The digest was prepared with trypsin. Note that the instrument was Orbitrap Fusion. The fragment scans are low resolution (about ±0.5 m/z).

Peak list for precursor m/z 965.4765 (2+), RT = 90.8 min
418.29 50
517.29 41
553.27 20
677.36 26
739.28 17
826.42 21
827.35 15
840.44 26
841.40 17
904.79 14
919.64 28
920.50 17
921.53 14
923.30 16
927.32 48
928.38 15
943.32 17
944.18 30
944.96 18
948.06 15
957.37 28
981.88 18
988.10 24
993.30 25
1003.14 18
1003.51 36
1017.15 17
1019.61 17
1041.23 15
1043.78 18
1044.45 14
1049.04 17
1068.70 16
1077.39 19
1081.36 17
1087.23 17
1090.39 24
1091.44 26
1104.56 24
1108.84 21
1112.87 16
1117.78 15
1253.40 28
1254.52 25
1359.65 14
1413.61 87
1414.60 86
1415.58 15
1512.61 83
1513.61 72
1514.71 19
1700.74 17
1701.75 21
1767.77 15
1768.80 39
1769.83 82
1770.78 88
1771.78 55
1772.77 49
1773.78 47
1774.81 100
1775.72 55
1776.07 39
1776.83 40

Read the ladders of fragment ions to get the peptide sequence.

The precursor sits at m/z 965.4765 with charge 2+, so the neutral mass is 1928.938 Da.

y series, reading in from the C-terminus, initial value water plus a proton (19.018):
y(n) 553.27: +534.25 = a stretch of undetermined residues
y(n) 739.28: +186.01 = W
y(n) 826.42: +87.14 = S
y(n) 927.32: +100.90 = T
y(n) 1090.39: +163.07 = Y
y(n) 1253.40: +163.01 = Y
y(n) 1413.61: +160.21 = C(+57.02)
y(n) 1512.61: +99.00 = V
Mass difference, last y ion to MH+: 417.34 = L/I with the terminal +304.21

b ladder from the N-terminus, baseline proton = 1.007:
b1 418.29: +417.28 = L/I with the terminal +304.21
b2 517.29: +99.00 = V
b3 677.36: +160.07 = C(+57.02)
b4 840.44: +163.08 = Y
b5 1003.51: +163.07 = Y
b6 1104.56: +101.05 = T

Combined: (+304.21)-LVC(+57.02)YYTSW[534.25]. These steps give only the mass of each gap. Read L as L or I.

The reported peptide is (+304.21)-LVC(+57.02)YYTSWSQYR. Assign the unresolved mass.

- SQYR: calculated 534.255, observed 534.25
Calculated mass 1928.942 Da; observed 1928.938 Da.

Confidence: 0.99
Annotated peaks:
m/z 418.29: b1
m/z 517.29: b2
m/z 553.27: y4
m/z 677.36: b3
m/z 739.28: y5
m/z 826.42: y6
m/z 840.44: b4
m/z 841.40: b4 M+1
m/z 927.32: y7
m/z 928.38: y7 M+1
m/z 1003.51: b5
m/z 1090.39: y8
m/z 1104.56: b6
m/z 1253.40: y9
m/z 1254.52: y9 M+1
m/z 1359.65: b8-H2O
m/z 1413.61: y10
m/z 1414.60: y10 M+1
m/z 1512.61: y11
m/z 1513.61: y11 M+1